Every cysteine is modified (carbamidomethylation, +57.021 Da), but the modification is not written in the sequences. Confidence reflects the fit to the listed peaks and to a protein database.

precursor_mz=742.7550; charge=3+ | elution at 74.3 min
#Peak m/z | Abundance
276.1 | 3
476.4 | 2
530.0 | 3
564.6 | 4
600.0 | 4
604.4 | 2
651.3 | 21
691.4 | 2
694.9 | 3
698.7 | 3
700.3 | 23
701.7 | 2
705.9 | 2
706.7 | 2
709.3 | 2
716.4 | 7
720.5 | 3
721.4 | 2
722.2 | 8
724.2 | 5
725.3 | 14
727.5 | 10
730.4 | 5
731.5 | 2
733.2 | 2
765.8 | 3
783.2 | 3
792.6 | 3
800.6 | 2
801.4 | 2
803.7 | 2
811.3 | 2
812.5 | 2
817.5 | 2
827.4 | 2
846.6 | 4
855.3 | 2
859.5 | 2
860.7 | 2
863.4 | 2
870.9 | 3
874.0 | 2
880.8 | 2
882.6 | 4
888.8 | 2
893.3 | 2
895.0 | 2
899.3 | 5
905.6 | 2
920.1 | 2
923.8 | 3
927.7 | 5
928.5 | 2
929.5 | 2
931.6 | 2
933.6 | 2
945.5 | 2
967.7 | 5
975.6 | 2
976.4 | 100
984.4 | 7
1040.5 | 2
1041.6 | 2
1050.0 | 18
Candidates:
#1 KFPGPVVNLSEIQNVKSELK | 99%
Mods: none
Molecular formula: C101H168N26O30
Precursor error: +0.5 ppm
Explained intensity: 54%
Bonds covered: 6 of 19
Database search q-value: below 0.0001
Observed mass: 2225.243 Da
Order not shown by the fragments: P3-V7, N8-E11, Q13-K16, S17-K20
Fragment ions: b(2) at 276.1; y(4) at 476.4; y(9)^2+ at 530.0; y(18)^3+ at 651.3; y(19)^3+ at 700.3; b(7) at 725.3; y(8) at 945.5; y(18)^2+ at 976.4; y(19)^2+ at 1050.0

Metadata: The sample was taken from Mus musculus. Experimental condition: strain: C57BL/6J; material: soleus muscle; treatment: hindlimb unloading. Digestion protease: trypsin. Spectrometer: LTQ Orbitrap Elite. Expect fragment mass errors of up to 0.5 m/z.